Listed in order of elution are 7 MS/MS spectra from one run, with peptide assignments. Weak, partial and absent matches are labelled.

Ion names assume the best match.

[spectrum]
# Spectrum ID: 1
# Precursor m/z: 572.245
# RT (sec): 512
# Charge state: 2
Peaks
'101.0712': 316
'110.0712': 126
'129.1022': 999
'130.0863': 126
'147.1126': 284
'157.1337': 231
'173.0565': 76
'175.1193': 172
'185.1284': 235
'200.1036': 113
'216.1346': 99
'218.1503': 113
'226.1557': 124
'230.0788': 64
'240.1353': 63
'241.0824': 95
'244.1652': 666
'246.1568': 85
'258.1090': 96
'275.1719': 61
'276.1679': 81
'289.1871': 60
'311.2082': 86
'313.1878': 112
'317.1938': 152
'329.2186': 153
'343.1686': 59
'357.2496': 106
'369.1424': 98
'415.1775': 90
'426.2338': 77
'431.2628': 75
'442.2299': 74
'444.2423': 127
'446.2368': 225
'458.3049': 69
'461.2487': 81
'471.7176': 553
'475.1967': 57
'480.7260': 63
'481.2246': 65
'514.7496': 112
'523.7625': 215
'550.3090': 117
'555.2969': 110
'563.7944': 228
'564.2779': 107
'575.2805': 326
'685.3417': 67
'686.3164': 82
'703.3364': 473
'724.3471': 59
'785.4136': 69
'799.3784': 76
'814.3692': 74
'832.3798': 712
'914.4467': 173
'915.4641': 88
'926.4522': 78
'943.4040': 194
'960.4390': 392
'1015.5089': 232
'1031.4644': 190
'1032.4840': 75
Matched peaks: 147.1126 y1; 275.1719 y2; 461.2487 y3; 685.3417 y5; 343.1686 y5++; 799.3784 y6; 173.0565 b2; 230.0788 b3; 129.1022 y1-H2O; 130.0863 y1-NH3; 101.0712 Imm-Q; 110.0712 Imm-H
Possible identities:
* DGGDNSHWQK, good
Theoretical neutral mass: 1142.4741 Da; Backbone bonds with an ion: 7 of 9; Residues the ladder does not order: D1-G2, S6-H7
Looks chimeric with: LAQEQEEAAR [z=2] - 175.1193 y1; 185.1284 b2; 246.1568 y2; 313.1878 b3; 317.1938 y3; 442.2299 b4; 446.2368 y4; 575.2805 y5; 703.3364 y6; 832.3798 y7; 960.4390 y8

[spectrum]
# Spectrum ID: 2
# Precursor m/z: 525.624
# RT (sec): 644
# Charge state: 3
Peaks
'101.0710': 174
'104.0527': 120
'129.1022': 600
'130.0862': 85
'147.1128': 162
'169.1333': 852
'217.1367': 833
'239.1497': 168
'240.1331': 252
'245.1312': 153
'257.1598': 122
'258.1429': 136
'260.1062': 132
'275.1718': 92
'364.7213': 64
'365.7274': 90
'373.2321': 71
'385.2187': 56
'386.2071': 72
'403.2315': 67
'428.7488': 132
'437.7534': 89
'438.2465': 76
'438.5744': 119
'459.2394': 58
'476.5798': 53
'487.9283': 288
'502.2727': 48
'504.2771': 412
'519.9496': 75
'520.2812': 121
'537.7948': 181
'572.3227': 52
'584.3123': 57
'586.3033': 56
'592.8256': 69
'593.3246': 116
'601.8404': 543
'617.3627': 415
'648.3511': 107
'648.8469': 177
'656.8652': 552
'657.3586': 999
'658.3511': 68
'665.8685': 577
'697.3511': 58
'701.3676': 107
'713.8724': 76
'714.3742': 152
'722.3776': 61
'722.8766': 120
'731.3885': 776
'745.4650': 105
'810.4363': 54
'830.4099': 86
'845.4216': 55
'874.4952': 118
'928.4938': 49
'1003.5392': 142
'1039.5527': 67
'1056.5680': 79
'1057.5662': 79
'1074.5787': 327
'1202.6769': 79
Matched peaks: 147.1128 y1; 275.1718 y2; 403.2315 y3; 504.2771 y4; 617.3627 y5; 745.4650 y6; 373.2321 y6++; 874.4952 y7; 437.7534 y7++; 1003.5392 y8; 502.2727 y8++; 1074.5787 y9; 537.7948 y9++; 1202.6769 y10; 601.8404 y10++; 665.8685 y11++; 731.3885 y12++; 487.9283 y12+++; 245.1312 b2; 572.3227 b5; 701.3676 b6; 830.4099 b7; 129.1022 y1-H2O; 130.0862 y1-NH3; 257.1598 y2-H2O; 258.1429 y2-NH3; 385.2187 y3-H2O; 386.2071 y3-NH3; 364.7213 y6-NH3++; 428.7488 y7-H2O++; 1056.5680 y9-H2O; 1057.5662 y9-NH3; 592.8256 y10-H2O++; 593.3246 y10-NH3++; 656.8652 y11-H2O++; 657.3586 y11-NH3++; 722.3776 y12-H2O++; 722.8766 y12-NH3++; 217.1367 a2; 519.9496 precursor-NH3+++; 260.1062 internal MQ; 459.2394 internal MQKA; 101.0710 Imm-Q; 104.0527 Imm-M; 520.2812 precursor-NH3+++ M+1
Possible identities:
* LMQKAEEKLTQQK, firm
Theoretical neutral mass: 1573.8498 Da; Backbone bonds with an ion: 12 of 12; Residues the ladder does not order: none

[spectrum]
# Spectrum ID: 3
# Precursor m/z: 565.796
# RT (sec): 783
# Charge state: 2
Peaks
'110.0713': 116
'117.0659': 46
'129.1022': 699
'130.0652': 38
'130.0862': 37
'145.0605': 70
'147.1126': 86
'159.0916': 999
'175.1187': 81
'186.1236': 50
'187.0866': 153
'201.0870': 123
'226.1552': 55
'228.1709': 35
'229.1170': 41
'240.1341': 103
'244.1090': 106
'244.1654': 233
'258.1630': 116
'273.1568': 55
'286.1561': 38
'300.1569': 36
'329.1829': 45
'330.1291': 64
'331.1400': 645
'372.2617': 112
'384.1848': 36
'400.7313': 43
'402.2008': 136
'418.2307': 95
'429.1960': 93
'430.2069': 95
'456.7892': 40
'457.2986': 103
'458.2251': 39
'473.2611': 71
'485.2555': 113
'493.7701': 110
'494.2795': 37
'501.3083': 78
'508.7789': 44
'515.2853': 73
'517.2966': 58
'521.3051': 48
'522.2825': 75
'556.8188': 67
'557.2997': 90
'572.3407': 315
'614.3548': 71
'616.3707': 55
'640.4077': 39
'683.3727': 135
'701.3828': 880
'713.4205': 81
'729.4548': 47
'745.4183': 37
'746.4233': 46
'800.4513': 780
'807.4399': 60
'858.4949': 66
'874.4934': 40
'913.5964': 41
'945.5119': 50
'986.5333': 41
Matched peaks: 147.1126 y1; 244.1654 y2; 372.2617 y3; 501.3083 y4; 572.3407 y5; 701.3828 y6; 800.4513 y7; 400.7313 y7++; 986.5333 y8; 493.7701 y8++; 522.2825 y9++; 145.0605 b2; 331.1400 b3; 430.2069 b4; 129.1022 y1-H2O; 130.0862 y1-NH3; 226.1552 y2-H2O; 683.3727 y6-H2O; 485.2555 y8-NH3++; 117.0659 a2; 201.0870 internal EA; 229.1170 internal VE; 244.1090 internal GW; 286.1561 internal WV; 300.1569 internal VEA; 329.1829 internal AEK; 330.1291 internal EAE; 429.1960 internal VEAE; 458.2251 internal EAEK; 159.0916 Imm-W
Possible identities:
* SGWVEAEKPK, firm
Theoretical neutral mass: 1129.5768 Da; Backbone bonds with an ion: 9 of 9; Residues the ladder does not order: none
Looks chimeric with: SGKEIVVKAEA [z=2] - 273.1568 b3; 402.2008 b4; 418.2307 y4; 515.2853 b5; 517.2966 y5; 614.3548 b6; 616.3707 y6; 713.4205 b7; 729.4548 y7; 858.4949 y8

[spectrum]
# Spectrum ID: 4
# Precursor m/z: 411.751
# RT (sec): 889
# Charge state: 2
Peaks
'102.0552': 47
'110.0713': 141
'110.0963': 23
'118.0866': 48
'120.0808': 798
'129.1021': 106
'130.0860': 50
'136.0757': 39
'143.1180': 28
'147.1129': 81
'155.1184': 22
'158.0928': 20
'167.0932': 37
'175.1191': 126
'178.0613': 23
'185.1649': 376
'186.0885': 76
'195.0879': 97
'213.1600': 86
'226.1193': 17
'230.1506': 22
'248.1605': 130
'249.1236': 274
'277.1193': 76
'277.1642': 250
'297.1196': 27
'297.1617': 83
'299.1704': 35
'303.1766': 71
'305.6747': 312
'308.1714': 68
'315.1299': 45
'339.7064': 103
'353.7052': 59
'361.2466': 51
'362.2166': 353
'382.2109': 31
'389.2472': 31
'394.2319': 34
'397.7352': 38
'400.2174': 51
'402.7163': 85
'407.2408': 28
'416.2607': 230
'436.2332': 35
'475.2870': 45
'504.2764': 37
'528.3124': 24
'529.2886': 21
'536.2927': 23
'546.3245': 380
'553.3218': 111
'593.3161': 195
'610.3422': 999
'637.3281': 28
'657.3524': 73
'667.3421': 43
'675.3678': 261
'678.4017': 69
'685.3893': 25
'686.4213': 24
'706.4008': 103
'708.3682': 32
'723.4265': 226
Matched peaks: 175.1191 y1; 303.1766 y2; 416.2607 y3; 553.3218 y4; 277.1642 y4++; 610.3422 y5; 305.6747 y5++; 723.4265 y6; 362.2166 y6++; 213.1600 b2; 407.2408 b4; 158.0928 y1-NH3; 536.2927 y4-NH3; 593.3161 y5-NH3; 297.1617 y5-NH3++; 706.4008 y6-NH3; 353.7052 y6-NH3++; 185.1649 a2; 167.0932 internal GH-CO; 195.0879 internal GH; 308.1714 internal LGH; 436.2332 internal GHLQ; 110.0713 Imm-H
Possible identities:
* VLGHLQR, fair
* VLHGLQR, speculative
Two adjacent residues could be the other way round.
Looks chimeric with: FEANLTK [z=2] - 147.1129 y1; 248.1605 y2; 277.1193 b2; 361.2466 y3; 475.2870 y4; 546.3245 y5; 675.3678 y6

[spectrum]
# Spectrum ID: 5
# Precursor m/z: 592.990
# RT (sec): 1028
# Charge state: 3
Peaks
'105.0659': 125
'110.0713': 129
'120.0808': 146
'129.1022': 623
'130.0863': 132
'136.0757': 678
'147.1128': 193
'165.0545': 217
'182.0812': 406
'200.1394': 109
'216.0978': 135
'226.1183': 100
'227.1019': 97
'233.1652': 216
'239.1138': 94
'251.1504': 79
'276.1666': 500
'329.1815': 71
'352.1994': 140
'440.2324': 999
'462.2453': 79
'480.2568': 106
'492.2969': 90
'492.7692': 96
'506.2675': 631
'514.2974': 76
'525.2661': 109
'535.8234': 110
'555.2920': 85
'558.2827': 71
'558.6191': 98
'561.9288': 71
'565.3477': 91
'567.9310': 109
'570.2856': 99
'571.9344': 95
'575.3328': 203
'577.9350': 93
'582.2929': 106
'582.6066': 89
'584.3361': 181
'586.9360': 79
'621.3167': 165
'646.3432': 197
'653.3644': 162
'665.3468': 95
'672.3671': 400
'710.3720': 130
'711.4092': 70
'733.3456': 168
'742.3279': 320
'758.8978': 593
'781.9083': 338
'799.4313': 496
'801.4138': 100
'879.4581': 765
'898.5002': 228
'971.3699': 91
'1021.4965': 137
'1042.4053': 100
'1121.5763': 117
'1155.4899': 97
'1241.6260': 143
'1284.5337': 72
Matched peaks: 147.1128 y1; 525.2661 y5; 653.3644 y6; 879.4581 y8; 440.2324 y8++; 514.2974 b6; 799.4313 b9; 898.5002 b10; 129.1022 y1-H2O; 130.0863 y1-NH3; 216.0978 internal SGA; 570.2856 internal PEKSGA; 136.0757 Imm-Y
Possible identities:
* AGGSKLLDGVPEKSGAYK, good
Theoretical neutral mass: 1775.9418 Da; Backbone bonds with an ion: 6 of 17; Residues the ladder does not order: A1-L6, L7-G9, P11-E12, S14-Y17

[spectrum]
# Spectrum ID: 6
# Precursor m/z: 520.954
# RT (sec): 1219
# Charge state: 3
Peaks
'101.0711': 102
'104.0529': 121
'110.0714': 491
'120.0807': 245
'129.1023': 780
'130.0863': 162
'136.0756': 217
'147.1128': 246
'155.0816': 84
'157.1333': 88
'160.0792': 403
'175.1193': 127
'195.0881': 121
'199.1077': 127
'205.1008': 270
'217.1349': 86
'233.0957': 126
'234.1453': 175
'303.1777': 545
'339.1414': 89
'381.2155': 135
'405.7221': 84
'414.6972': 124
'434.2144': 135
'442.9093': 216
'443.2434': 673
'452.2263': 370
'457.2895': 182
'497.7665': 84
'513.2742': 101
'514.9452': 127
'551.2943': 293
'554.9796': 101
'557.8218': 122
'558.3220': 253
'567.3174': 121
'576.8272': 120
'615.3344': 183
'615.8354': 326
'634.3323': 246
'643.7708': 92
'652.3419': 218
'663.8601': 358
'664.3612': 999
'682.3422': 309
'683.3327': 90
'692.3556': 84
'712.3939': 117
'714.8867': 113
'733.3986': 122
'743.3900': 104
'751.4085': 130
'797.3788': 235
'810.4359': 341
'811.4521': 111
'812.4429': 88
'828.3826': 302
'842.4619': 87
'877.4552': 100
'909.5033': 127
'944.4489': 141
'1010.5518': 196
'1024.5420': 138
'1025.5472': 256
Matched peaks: 147.1128 y1; 234.1453 y2; 381.2155 y3; 567.3174 y5; 682.3422 y6; 810.4359 y7; 405.7221 y7++; 909.5033 y8; 1010.5518 y9; 712.3939 y14++; 195.0881 b2; 339.1414 b4; 452.2263 b5; 551.2943 b6; 652.3419 b7; 751.4085 b8; 497.7665 b10++; 664.3612 b13++; 129.1023 y1-H2O; 130.0863 y1-NH3; 434.2144 b5-H2O; 634.3323 b7-H2O; 733.3986 b8-H2O; 514.9452 precursor-H2O+++; 110.0714 Imm-H; 120.0807 Imm-F
Possible identities:
* HGGSIVTVKDSVFSK, firm
Theoretical neutral mass: 1559.8308 Da; Backbone bonds with an ion: 12 of 14; Residues the ladder does not order: G3-S4, S11-V12

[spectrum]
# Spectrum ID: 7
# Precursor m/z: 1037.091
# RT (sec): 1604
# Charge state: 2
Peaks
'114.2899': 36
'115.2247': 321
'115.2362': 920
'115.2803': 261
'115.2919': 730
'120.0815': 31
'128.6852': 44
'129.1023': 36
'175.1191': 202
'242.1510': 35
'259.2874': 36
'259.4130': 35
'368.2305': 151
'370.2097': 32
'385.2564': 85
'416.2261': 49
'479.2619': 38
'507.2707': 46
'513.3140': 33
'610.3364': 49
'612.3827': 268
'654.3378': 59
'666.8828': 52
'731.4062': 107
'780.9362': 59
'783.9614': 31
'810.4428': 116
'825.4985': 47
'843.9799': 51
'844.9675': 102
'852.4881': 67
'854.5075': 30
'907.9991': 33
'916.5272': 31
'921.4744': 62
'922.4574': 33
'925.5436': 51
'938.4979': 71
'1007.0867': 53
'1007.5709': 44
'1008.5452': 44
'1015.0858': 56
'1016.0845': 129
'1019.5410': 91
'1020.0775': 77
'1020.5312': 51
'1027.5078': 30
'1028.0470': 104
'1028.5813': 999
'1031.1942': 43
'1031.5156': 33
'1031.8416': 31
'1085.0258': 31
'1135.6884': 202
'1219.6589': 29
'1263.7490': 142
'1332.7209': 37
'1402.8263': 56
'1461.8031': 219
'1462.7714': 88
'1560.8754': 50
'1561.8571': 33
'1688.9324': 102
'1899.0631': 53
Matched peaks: 175.1191 y1; 385.2564 y3; 513.3140 y4; 612.3827 y5; 854.5075 y7; 925.5436 y8; 1135.6884 y10; 1263.7490 y11; 783.9614 y13++; 852.4881 y14++; 916.5272 y15++; 242.1510 b2; 370.2097 b3; 507.2707 b4; 654.3378 b5; 810.4428 b6; 938.4979 b7; 1219.6589 b10; 610.3364 b10++; 666.8828 b11++; 1461.8031 b12; 731.4062 b12++; 1560.8754 b13; 780.9362 b13++; 1688.9324 b14; 844.9675 b14++; 1899.0631 b16; 368.2305 y3-NH3; 1402.8263 y12-NH3; 843.9799 y14-NH3++; 907.9991 y15-NH3++; 921.4744 b7-NH3; 1028.5813 precursor-NH3++; 120.0815 Imm-F
Possible identities:
* LQQHFRQPLAIEVQPLR, firm
Theoretical neutral mass: 2072.1643 Da; Backbone bonds with an ion: 13 of 16; Residues the ladder does not order: L1-Q2, P8-L9, P15-L16

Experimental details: The sample analysed here came from Akkermansia muciniphila ATCC BAA-835. Recorded for this sample: strain: MucT (ATCC BAA-835); material: cells; medium: basal medium; treatment: vehicle control; time: 21 h. Proteins were cut into peptides with trypsin. Data were collected with HCD fragmentation on Orbitrap Exploris 480.